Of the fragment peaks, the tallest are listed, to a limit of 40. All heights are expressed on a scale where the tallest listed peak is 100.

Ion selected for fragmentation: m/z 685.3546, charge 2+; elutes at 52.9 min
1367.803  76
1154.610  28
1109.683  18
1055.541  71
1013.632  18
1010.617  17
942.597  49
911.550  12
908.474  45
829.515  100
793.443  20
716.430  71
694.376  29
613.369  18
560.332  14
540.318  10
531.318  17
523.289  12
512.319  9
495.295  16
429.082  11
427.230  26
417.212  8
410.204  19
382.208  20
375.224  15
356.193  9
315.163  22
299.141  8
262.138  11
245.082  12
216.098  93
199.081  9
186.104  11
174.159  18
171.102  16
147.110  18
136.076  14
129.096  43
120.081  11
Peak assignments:
147.110	y1+ +K
262.138	y2+ +D
375.224	y3+ +I
531.318	y5+ +GV
694.376	y6+ +Y
793.443	y7+ +V
908.474	y8+ +D
1055.541	y9+ +F
1154.610	y10+ +V
216.098	b2+ +TN
315.163	b3+ +V
120.081	imm(F)
136.076	imm(Y)
Proposed peptides: {"TNVFDVYGVIDK": "near certain"}
Elemental formula: C63H96N14O20
Calculated monoisotopic mass: 1368.6925 Da
Share of listed intensity explained: 38%
Bond coverage: 9 of 11
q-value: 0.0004
Neutral mass: 1368.695 Da
Cleavage: one end was not made by the enzyme
Order not shown by the fragments: T1-N2, G8-V9

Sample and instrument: enzyme=trypsin.